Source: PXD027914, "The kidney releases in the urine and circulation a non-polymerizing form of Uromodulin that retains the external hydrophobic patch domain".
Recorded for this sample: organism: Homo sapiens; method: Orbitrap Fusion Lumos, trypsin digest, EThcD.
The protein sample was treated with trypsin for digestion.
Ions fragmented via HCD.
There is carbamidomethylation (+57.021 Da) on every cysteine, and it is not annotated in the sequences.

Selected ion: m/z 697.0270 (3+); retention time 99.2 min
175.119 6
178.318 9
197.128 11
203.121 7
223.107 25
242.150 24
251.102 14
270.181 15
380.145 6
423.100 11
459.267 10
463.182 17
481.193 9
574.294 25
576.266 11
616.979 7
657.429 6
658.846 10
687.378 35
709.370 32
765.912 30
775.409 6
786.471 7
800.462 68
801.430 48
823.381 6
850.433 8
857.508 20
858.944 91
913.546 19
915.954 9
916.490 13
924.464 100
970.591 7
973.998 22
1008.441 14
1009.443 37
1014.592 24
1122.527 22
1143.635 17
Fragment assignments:
mz,ion
175.119,y(1)
242.150,b(3)
658.846,y(10)++
709.370,y(11)++
765.912,y(12)++
775.409,y(6)
801.430,y(13)++
850.433,y(14)-NH3++
858.944,y(14)++
915.954,y(15)-NH3++
924.464,y(15)++
973.998,y(16)++
Rank 1: AAVMDALTTHFRPEFINR (99%)
Mods: none | Chemical formula: C93H145N27O26S | Mass error: +0.8 ppm | Backbone bonds with an ion: 9 of 17
Probably mixed in: SYETILLDVQGR (2+, m/z 697.37): b(2) 251.102, b(3) 380.145, y(4) 459.267, b(4) 481.193, y(5) 574.294, y(6) 687.378, y(7) 800.462, y(8) 913.546, y(9) 1014.592, y(10) 1143.635